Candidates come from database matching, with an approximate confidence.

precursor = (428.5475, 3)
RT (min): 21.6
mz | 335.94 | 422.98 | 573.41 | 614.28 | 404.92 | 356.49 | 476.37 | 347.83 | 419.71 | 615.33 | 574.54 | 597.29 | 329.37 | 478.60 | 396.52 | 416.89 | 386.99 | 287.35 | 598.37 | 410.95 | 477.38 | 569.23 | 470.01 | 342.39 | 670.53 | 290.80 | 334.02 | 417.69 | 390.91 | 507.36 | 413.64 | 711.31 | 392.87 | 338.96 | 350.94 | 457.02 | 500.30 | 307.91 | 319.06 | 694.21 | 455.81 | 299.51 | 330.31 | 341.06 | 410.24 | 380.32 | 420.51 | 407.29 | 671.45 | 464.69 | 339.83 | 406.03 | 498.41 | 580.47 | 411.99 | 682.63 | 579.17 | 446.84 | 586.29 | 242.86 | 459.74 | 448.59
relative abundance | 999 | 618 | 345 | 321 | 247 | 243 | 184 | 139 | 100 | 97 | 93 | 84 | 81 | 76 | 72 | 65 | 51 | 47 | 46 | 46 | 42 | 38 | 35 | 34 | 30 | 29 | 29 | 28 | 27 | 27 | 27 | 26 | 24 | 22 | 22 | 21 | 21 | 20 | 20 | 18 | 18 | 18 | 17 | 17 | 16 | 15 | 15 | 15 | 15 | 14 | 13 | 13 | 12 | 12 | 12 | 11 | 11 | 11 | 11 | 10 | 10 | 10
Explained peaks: y3 (329.37) | y4 (476.37) | y5 (573.41) | y5++ (287.35) | y6 (670.53) | y6++ (335.94) | y7++ (392.87) | y8++ (457.02) | b4 (500.30) | b5 (614.28) | b5++ (307.91) | b6 (711.31) | b6++ (356.49) | b7++ (404.92) | b5-NH3 (597.29) | parent-H2O+++ (422.98) | y4 13C (477.38) | y5 13C (574.54) | b5 13C (615.33) | y6 13C (671.45)
Top candidate: FSHQNPPFGPR
Reliability: almost certain
Mods: none
Formula: C59H82N18O15
Bond coverage: 6 of 10
Measured neutral mass: 1282.621 Da

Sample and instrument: Sample details: organism: Glycine max. The digest was prepared with trypsin. Data acquired on LTQ Orbitrap. Expect fragment mass errors of up to 0.5 m/z.